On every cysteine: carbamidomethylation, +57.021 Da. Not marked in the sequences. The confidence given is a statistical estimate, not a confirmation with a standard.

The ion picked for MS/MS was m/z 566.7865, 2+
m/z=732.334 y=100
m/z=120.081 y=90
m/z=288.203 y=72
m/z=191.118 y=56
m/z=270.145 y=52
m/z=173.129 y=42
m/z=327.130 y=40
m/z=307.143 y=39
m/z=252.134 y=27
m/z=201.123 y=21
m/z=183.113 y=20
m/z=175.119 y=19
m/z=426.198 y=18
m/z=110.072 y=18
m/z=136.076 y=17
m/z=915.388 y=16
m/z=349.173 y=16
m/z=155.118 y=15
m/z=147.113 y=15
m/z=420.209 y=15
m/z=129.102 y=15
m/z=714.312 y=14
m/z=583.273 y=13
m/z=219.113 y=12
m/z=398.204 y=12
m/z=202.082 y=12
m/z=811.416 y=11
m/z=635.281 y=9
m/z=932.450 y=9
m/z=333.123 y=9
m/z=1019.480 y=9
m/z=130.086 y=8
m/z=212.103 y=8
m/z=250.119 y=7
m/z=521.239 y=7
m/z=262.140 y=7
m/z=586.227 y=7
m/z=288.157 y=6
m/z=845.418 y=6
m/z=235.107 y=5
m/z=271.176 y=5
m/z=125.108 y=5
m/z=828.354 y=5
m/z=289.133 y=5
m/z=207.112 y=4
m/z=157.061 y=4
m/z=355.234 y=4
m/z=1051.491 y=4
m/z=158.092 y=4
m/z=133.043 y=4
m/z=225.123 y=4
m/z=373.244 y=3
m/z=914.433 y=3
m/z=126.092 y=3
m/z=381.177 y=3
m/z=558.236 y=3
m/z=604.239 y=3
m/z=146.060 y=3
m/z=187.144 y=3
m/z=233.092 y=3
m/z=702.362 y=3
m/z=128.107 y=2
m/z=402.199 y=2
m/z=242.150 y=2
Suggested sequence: LSSLPNDVCK, 0.99
Modified residues: only the fixed ones | Calculated mass: 1131.5594 Da | Share of listed intensity explained: 44% | Observed mass: 1131.558 Da
Matched peaks: y6 = 732.334; b3-H2O = 270.145; a2 = 173.129; internal PND = 327.130; y2 = 307.143; b2 = 201.123; b2-H2O = 183.113; internal PNDV = 426.198; y1 = 147.113; y1-H2O = 129.102; y5 = 635.281; y8 = 932.450; y9 = 1019.480; y1-NH3 = 130.086; y4 = 521.239; internal PNDVC = 586.227; b3 = 288.157; y7 = 845.418; y2-H2O = 289.133; immonium C(cam) = 133.043; y8-H2O = 914.433

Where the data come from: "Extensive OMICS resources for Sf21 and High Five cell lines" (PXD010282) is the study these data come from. Organisms in this study: Spodoptera frugiperda and Trichoplusia ni. Sample conditions: strain: Sf21; material: cells; extract: tryptic peptides, high pH reversed-phase prefractionated; method: MaxQuant Andromeda peak list, HCD FTMS. The digest was prepared with trypsin. These are deconvoluted peaks, so an ion of higher charge, the precursor included, can appear at its 1+ m/z.